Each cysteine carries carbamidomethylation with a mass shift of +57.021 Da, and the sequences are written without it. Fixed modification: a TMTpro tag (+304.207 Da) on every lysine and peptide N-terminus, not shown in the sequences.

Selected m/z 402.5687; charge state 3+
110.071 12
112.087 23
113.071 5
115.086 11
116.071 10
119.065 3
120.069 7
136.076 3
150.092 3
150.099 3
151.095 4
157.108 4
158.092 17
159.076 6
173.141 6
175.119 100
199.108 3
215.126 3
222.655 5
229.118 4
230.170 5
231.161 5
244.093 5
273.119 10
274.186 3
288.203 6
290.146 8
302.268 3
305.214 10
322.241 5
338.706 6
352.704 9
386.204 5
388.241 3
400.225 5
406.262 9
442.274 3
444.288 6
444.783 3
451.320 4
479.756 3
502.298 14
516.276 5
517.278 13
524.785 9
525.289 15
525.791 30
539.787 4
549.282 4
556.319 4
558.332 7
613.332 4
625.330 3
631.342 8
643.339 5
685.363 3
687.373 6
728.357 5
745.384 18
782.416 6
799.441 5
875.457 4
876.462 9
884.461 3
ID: RNEVLDR
Estimated confidence: confident, 99%
Competing matches: none
Elemental formula: C44[13C]7H89N15[15N]2O16
Mass error: -0.5 ppm
Share of listed intensity explained: 49%
Cleavages seen: 5 of 6
Source protein: Spectrin alpha chain, non-erythrocytic 1 (SPTAN1, Q13813)
Position in protein: 1526-1532
Organism: Homo sapiens
Residues the ladder does not order: V4-L5
Peaks accounted for:
110.071 12 ?
112.087 23 imm R-NH3
113.071 5 ?
115.086 11 ?
116.071 10 ?
119.065 3 ?
120.069 7 ?
136.076 3 ?
150.092 3 ?
150.099 3 ?
151.095 4 ?
157.108 4 y1-H2O
158.092 17 y1-NH3
159.076 6 ?
173.141 6 ?
175.119 100 y1
199.108 3 ?
215.126 3 ?
222.655 5 ?
229.118 4 int(EV)
230.170 5 ?
231.161 5 b1 2+
244.093 5 int(NE)
273.119 10 y2-NH3
274.186 3 ?
288.203 6 ?
290.146 8 y2
302.268 3 ?
305.214 10 intact tag
322.241 5 ?
338.706 6 ?
352.704 9 b3 2+
386.204 5 y3-NH3
388.241 3 ?
400.225 5 ?
406.262 9 ?
442.274 3 ?
444.288 6 ?
444.783 3 ?
451.320 4 ?
479.756 3 ?
502.298 14 y4
516.276 5 ?
517.278 13 ?
524.785 9 ?
525.289 15 ?
525.791 30 ?
539.787 4 ?
549.282 4 ?
556.319 4 ?
558.332 7 b2-NH3
613.332 4 y5-H2O
625.330 3 ?
631.342 8 y5
643.339 5 ?
685.363 3 ?
687.373 6 b3-NH3
728.357 5 y6-NH3
745.384 18 y6
782.416 6 ?
799.441 5 ?
875.457 4 ?
876.462 9 ?
884.461 3 ?

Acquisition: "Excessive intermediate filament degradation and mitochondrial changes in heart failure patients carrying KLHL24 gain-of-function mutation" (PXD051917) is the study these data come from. Sample from Homo sapiens. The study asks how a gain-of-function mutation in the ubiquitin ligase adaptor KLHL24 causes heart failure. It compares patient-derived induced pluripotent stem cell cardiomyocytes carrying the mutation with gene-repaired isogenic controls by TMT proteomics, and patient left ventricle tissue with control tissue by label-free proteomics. Digestion was done with trypsin. Setup: Orbitrap Exploris 480, HCD.